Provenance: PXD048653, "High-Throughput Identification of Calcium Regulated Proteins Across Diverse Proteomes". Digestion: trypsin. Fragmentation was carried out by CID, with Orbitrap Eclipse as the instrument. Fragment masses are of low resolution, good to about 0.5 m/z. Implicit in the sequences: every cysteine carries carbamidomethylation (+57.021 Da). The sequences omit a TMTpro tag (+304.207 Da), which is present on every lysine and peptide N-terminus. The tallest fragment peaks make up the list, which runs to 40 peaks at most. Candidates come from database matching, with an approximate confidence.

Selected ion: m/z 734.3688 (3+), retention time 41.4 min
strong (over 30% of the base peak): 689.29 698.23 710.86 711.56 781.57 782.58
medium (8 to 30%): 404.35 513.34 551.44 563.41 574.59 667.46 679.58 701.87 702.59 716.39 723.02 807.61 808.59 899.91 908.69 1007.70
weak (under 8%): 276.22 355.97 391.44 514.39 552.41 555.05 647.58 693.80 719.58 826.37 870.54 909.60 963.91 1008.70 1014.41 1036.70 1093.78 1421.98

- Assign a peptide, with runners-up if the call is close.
  GSNFAPETGQTAGQFQTR (prob. 0.99)

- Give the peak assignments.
  m/z 355.97: b4^2+
m/z 391.44: b5^2+
m/z 404.35: y3
m/z 551.44: y4
m/z 552.41: y4 isotope
m/z 555.05: b8^2+
m/z 563.41: b3
m/z 574.59: b9-H2O^2+
m/z 647.58: b10^2+
m/z 679.58: y5
m/z 689.29: b11-H2O^2+
m/z 698.23: b11^2+
m/z 710.86: y13^2+
m/z 719.58: y6-NH3
m/z 781.57: b5
m/z 782.58: b5 isotope
m/z 807.61: y7
m/z 808.59: y7 isotope
m/z 826.37: b14^2+
m/z 899.91: b15^2+
m/z 908.69: y8
m/z 909.60: y8 isotope
m/z 963.91: b16^2+
m/z 1007.70: b7
m/z 1008.70: b7 isotope
m/z 1014.41: b17^2+
m/z 1036.70: y9
m/z 1093.78: y10

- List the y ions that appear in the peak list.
  y3, y4, y5, y7, y8, y9, y10 and y13.

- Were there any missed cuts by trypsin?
  No missed sites.

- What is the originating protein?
  Aryl hydrocarbon receptor nuclear translocator (ARNT, P27540), residues 701 to 718.

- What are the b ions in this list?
  b3, b4, b5, b7, b8, b10, b11, b14, b15, b16 and b17.